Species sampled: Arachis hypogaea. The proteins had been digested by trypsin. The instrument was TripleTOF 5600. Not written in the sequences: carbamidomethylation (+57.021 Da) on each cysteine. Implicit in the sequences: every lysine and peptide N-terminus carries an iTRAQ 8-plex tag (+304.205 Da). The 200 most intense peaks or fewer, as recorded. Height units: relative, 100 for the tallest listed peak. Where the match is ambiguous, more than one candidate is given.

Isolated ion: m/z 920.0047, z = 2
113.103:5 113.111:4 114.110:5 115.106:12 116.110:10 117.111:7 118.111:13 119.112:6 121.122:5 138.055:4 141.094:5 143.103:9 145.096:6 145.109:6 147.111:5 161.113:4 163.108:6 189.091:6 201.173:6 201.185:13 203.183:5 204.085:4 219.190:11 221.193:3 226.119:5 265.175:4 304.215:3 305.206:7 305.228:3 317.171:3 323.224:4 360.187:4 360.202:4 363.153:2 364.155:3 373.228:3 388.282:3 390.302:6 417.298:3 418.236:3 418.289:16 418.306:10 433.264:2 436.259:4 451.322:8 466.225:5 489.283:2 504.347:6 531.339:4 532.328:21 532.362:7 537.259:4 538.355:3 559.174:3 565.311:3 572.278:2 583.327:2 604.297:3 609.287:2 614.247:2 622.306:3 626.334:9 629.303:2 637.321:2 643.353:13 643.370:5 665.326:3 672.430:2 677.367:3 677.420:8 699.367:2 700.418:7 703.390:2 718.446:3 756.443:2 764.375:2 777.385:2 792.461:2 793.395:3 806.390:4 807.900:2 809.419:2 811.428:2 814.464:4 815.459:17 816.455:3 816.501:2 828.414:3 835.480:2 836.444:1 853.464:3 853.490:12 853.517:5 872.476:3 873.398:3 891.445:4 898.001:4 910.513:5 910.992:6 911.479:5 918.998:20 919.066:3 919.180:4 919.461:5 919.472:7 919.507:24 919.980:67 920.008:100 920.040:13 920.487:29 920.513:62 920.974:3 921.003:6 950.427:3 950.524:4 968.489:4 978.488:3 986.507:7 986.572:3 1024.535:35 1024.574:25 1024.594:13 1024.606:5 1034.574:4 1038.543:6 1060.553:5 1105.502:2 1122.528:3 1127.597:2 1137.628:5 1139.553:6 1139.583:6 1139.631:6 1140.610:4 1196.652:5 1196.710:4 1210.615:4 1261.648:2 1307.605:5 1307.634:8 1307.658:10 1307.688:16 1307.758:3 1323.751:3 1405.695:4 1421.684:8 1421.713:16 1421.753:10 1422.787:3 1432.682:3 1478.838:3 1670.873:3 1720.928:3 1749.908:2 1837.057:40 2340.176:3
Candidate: INPAN[Deamidated]GNPLPQSVGR, probability 99%
Intensity explained: 27%
Bonds covered: 10 of 14
Measured neutral mass: 1837.995 Da
What each peak is: y10 = 1024.535 | b2 = 532.328 | b5 = 815.459 | b1 = 418.289 | y14 = 1421.713 | reporter = 118.111 | y6 = 643.353 | y8 = 853.490 | reporter = 115.106 | reporter = 116.110 | y13 = 1307.658 | b11 = 1421.753 | y6-NH3 = 626.334 | b4 = 700.418 | b7 = 986.507 | reporter = 117.111 | reporter = 119.112 | precursor-H2O++ = 910.992 | a1 = 390.302 | a2 = 504.347 | y11 = 1139.583 | reporter = 114.110 | reporter = 121.122 | precursor-NH3++ = 911.479 | reporter = 113.103 | b9 = 1196.652 | y12 = 1210.615 | b7-H2O = 968.489 | reporter = 113.111 | y9-NH3 = 950.524 | b6 = 872.476 | y11-NH3 = 1122.528 | y4 = 418.236 | b5 isotope = 816.455 | y7 = 756.443 | a4 = 672.430 | y8-H2O = 835.480 | y8-NH3 = 836.444